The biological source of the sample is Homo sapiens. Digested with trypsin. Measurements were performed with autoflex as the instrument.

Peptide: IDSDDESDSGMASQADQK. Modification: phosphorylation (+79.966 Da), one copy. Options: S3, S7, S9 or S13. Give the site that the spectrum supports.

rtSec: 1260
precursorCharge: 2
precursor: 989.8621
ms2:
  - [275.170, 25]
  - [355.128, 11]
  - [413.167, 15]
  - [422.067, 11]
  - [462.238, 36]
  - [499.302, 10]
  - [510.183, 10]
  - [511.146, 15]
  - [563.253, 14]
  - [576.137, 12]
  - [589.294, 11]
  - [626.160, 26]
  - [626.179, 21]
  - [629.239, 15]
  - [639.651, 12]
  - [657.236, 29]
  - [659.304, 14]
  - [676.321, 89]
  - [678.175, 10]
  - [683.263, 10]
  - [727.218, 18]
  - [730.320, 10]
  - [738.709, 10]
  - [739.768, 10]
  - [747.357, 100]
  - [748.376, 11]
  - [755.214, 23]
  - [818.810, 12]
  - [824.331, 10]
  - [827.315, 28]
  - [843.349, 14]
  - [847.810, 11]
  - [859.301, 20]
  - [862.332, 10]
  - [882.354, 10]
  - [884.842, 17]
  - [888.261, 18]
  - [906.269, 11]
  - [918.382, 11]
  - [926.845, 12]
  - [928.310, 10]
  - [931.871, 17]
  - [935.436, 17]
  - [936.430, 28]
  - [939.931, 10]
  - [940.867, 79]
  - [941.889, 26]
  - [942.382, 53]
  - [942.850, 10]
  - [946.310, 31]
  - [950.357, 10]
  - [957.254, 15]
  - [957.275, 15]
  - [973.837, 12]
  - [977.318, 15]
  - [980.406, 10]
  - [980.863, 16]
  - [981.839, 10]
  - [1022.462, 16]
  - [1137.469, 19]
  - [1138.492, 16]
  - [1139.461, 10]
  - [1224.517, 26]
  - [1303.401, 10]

Site: S3. Peptide: IDS(+79.97)DDESDSGMASQADQK. Agreement with b5 at 626.179, b6 at 755.214 and y12 at 1224.517 is found for S3 but not for S7. b5 at 626.179, b6 at 755.214 and y12 at 1224.517 will fit S3 but will not fit S9. y6 at 676.321, y7 at 747.357 and y12 at 1224.517 can be matched with the modification on S3, but not with it on S13.

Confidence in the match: 99%
Annotated peaks:
y7: 747.36
y6: 676.32
prec-H3PO4^2+: 940.87
b9-H3PO4: 946.31
b6-H3PO4: 657.24
y12: 1224.52
y2: 275.17
b6: 755.21
b5: 626.18
b8-H3PO4: 859.30
y11: 1137.47
a6: 727.22
y9: 935.44
y10: 1022.46
prec-H2O^2+: 980.86
b4: 511.15
b8: 957.28
b4-H3PO4: 413.17
y6-NH3: 659.30
y5: 589.29
y9-NH3: 918.38
b12: 1303.40